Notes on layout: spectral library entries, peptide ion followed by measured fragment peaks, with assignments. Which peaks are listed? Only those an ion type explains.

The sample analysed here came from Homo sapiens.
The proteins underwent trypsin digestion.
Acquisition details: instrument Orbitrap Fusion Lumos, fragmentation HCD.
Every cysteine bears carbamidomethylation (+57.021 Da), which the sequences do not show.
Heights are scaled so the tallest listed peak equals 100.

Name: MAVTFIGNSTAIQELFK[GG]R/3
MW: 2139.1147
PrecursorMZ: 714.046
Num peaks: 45
173.128 6 int VT-CO
175.089 40 a2
175.118 20 y1
201.123 13 int VT
203.084 82 b2
221.129 9 int TF-CO
233.165 12 int FI-CO
249.123 16 int TF
259.106 6 int GNS
261.159 8 int FI
285.155 6 int IGN
302.154 24 b3
313.188 12 int AIQ
385.192 10 b4-H2O
403.199 11 b4
417.257 15 y2
458.755 9 y6-H2O(2+)
459.249 9 y6-NH3(2+)
532.263 6 b5-H2O
550.268 8 b5
564.325 43 y3
663.355 8 b6
677.410 38 y4
710.884 7 y11(2+)
739.395 20 y12(2+)
787.424 12 y13-NH3(2+)
795.933 14 y13(2+)
796.435 23 y13(2+) M+1
806.452 59 y5
860.965 7 y14-NH3(2+)
869.467 8 y14(2+)
869.969 11 y14(2+) M+1
916.503 9 y6-H2O
917.491 15 y6-NH3
934.511 100 y6
1047.596 61 y7
1075.533 11 b11-H2O
1076.518 6 b11-NH3
1118.631 44 y8
1219.677 28 y9
1306.708 22 y10
1403.733 5 y11-NH3
1460.760 7 y12-NH3
1477.771 30 y12
1478.784 34 y12 M+1
Certainty: 99%

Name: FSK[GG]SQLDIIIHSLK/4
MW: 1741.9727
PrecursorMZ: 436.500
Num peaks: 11
147.112 14 y1
207.112 38 a2
235.106 22 b2
338.183 34 int IHS
342.200 16 int LDI
347.230 32 y3
469.786 30 y8(2+)
484.290 86 y4
597.373 100 y5
710.456 89 y6
938.564 31 y8
Certainty: 99%

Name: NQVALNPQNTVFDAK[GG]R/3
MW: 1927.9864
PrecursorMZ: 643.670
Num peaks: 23
175.118 12 y1
226.082 21 b2-NH3
226.118 23 int PQ
243.109 77 b2
299.172 8 int QVA
340.161 17 int NPQ
342.177 28 b3
398.238 8 int VALN
413.217 20 b4
488.293 30 y3
526.299 16 b5
603.321 27 y4
636.329 14 y10-H2O(2+)
636.824 17 y10-NH3(2+)
640.344 17 b6
645.335 63 y10(2+)
702.353 10 y11(2+)
750.390 100 y5
849.457 44 y6
950.506 33 y7
1064.547 61 y8
1192.601 8 y9
1289.666 42 y10
Certainty: 99%

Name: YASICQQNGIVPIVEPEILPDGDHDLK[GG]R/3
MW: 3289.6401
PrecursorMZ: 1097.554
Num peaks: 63
175.118 4 y1
183.149 8 int PI-CO
211.144 13 int PI
227.103 13 int EP
229.117 3 int VE
235.109 4 b2
285.155 3 int NGI
289.098 6 int CQ
304.130 13 b3-H2O
310.213 10 int IVP
322.140 9 b3
340.187 15 int PEI
402.181 3 int ICQ
409.280 3 int VPIV
417.157 5 int CQQ
417.211 4 b4-H2O
439.256 25 int PIVE
453.268 8 int PEIL
477.741 4 y7(2+)
530.341 6 y3
583.782 28 y9(2+)
640.330 11 y10(2+)
782.424 18 y5
809.917 31 y13(2+)
810.417 35 y13(2+) M+1
851.377 6 b7
865.431 11 y14-H2O(2+)
874.441 8 y14(2+)
923.961 7 y15(2+)
924.470 11 y15(2+) M+1
954.476 24 y7
965.428 3 b8
1020.047 3 y17-H2O(2+)
1020.527 7 y17-NH3(2+)
1022.445 8 b9
1029.038 51 y17(2+)
1029.541 82 y17(2+) M+1
1069.507 5 y8
1078.570 13 y18(2+)
1079.074 24 y18(2+) M+1
1117.494 4 b10-H2O
1118.508 7 b10-NH3
1135.127 3 y19(2+)
1135.536 13 b10
1163.641 5 y20(2+)
1166.555 100 y9
1216.572 5 b11-H2O
1217.571 11 b11-NH3
1220.624 8 y21(2+)
1234.589 20 b11
1235.591 21 b11 M+1
1276.158 5 y22-NH3(2+)
1279.638 24 y10
1392.722 5 y11
1393.729 6 y11 M+1
1420.206 4 y24-NH3(2+)
1428.746 3 y24(2+)
1429.214 8 b26-NH3(2+)
1601.795 4 y13-NH3
1618.818 40 y13
1619.821 45 y13 M+1
1747.849 5 y14
1846.910 6 y15
Certainty: 99%

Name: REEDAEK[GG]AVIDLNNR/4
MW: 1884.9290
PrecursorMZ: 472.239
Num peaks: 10
175.118 23 y1
403.204 95 y3
486.718 21 b7(2+)
513.232 23 b8-H2O(2+)
516.289 67 y4
522.240 28 b8(2+)
530.218 51 b4
601.260 36 b5
631.317 100 y5
730.304 67 b6
Certainty: 99%